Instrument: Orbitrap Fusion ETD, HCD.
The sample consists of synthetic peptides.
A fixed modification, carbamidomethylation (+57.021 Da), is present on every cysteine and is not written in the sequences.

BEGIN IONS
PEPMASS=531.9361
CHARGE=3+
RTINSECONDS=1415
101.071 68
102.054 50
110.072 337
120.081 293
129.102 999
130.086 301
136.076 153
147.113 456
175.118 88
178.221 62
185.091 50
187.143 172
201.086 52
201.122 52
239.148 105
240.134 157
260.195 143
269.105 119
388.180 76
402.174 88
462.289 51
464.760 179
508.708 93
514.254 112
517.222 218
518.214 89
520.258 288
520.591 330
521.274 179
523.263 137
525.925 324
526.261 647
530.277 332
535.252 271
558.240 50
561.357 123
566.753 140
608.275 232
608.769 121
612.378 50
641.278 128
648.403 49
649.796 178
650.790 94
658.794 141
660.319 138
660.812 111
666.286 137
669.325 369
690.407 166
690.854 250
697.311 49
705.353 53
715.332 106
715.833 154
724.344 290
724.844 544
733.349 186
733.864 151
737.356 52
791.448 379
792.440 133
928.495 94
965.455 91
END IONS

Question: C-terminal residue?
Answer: That is lysine (K).

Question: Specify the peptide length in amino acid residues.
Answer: It contains 13 residues.

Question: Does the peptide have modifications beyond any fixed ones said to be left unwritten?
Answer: No, none.

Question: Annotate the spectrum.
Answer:
147.113	y1
260.195	y2
462.289	y4
561.357	y5
690.407	y6
791.448	y7
928.495	y8
464.760	y8²⁺
530.277	y9²⁺
669.325	y11²⁺
733.349	y12²⁺
535.252	b4
666.286	b5
402.174	b6²⁺
517.222	b8²⁺
566.753	b9²⁺
724.344	b12²⁺
129.102	y1-H2O
130.086	y1-NH3
521.274	y9-H2O²⁺
660.319	y11-H2O²⁺
660.812	y11-NH3²⁺
724.844	y12-NH3²⁺
239.148	b2-H2O
240.134	b2-NH3
120.081	b2-H2O²⁺
518.214	b4-NH3
508.708	b8-NH3²⁺
558.240	b9-NH3²⁺
608.275	b10-H2O²⁺
608.769	b10-NH3²⁺
658.794	b11-H2O²⁺
715.332	b12-H2O²⁺
715.833	b12-NH3²⁺
525.925	prec-H2O³⁺
526.261	prec-NH3³⁺
201.122	int(VT)
269.105	int(MH)
101.071	immonium Q
102.054	immonium E
110.072	immonium H
136.076	immonium Y
792.440	y7 isotope

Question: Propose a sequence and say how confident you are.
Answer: KQYDMHTEVTTLK (0.99)

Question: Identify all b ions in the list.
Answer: b4, b5, b6, b8, b9 and b12.

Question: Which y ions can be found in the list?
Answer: y1, y2, y4, y5, y6, y7, y8, y9, y11 and y12.